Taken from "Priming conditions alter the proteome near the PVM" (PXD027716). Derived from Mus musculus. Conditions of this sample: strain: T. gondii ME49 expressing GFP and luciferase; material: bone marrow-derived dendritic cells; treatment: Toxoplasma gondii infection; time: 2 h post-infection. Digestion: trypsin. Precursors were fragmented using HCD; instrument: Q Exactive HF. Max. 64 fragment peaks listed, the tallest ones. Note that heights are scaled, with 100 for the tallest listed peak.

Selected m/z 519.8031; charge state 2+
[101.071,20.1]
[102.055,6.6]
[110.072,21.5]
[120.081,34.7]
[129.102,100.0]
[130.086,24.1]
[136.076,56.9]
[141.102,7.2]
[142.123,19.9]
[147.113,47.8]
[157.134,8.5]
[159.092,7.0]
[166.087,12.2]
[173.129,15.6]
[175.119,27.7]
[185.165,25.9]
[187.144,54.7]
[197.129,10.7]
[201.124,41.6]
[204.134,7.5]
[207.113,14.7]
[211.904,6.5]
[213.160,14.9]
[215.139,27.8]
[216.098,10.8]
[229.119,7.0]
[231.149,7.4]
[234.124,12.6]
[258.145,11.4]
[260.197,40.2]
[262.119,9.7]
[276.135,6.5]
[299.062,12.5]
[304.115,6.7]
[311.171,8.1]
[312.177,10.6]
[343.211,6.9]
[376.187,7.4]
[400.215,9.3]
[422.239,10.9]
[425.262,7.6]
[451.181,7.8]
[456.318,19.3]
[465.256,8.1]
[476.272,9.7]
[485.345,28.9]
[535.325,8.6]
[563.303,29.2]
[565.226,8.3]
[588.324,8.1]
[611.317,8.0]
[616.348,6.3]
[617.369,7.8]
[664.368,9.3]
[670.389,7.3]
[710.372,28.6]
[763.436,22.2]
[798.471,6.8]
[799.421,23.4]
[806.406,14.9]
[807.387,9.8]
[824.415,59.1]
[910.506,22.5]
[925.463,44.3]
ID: KFVEIFQK
Confidence: 99%
Mods: none | Theoretical neutral mass: 1037.5910 Da | Share of listed intensity explained: 27% | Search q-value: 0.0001 | Source protein: E3 ubiquitin-protein ligase RNF213 (Rnf213, E9Q555) | Species: Mus musculus | Stretches of unproven order: F6-Q7
Ions assigned:
m/z 147.113: y1
m/z 422.239: y3
m/z 535.325: y4
m/z 664.368: y5
m/z 763.436: y6
m/z 910.506: y7
m/z 617.369: b5
m/z 129.102: y1-18
m/z 130.086: y1-17
m/z 258.145: y2-17
m/z 101.071: Q immonium
m/z 102.055: E immonium
m/z 120.081: F immonium
Likely co-fragmented peptide: ITNFSTDIK (2+), giving b2 215.139, y2 260.197, y4 476.272, y5 563.303, y6 710.372, y7 824.415, y8 925.463